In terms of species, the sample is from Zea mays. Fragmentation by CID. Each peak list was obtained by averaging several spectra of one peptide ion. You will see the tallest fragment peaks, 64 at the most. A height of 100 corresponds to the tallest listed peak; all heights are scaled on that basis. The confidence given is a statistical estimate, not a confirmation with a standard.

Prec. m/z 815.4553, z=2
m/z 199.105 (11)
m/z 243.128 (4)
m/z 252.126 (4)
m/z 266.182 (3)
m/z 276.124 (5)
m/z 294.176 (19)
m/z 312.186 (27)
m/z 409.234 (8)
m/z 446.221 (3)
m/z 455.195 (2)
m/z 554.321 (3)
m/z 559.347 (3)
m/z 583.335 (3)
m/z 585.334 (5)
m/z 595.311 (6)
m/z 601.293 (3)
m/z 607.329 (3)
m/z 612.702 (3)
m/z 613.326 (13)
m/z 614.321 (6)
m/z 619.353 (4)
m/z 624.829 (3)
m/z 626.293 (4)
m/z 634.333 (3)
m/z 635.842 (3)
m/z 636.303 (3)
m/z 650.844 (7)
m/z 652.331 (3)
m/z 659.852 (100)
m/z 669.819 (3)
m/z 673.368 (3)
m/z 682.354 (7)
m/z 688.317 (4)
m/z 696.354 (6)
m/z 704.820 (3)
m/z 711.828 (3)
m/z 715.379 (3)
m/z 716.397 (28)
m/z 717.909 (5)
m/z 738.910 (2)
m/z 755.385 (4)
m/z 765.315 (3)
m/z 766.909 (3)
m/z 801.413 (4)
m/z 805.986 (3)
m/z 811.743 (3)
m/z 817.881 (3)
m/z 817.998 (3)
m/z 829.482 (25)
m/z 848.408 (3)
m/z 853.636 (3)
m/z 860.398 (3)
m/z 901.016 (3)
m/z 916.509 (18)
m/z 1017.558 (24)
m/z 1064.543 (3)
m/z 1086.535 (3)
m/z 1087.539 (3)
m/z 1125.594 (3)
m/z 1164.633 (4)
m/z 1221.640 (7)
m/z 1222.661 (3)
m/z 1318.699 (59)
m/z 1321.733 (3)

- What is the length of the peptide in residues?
  It contains 15 residues.

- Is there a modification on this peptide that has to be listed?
  No, none to report.

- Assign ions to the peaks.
  y5 = 619.353, y7 +PL = 829.482, y8 +S = 916.509, y9 +T = 1017.558, y10 +F = 1164.633, y11 +G = 1221.640, y12 +P = 1318.699, y12 2+ = 659.852, y13 2+ +I = 716.397, y14 2+ +T = 766.909, b2 +PT = 199.105, b3 +I = 312.186, b4 +P = 409.234, b6 +GF = 613.326, b8 +TS = 801.413, y12-H2O 2+ = 650.844, b3-H2O = 294.176, b6-H2O = 595.311, b7-H2O = 696.354, a6 = 585.334, b6 13C = 614.321, y11 13C = 1222.661

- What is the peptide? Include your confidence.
  PTIPGFTSPLSIIMR (0.99)

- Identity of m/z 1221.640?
  m/z: 1221.640 | Ion: y11 | Description: the last 11 residues (GFTSPLSIIMR), charge 1+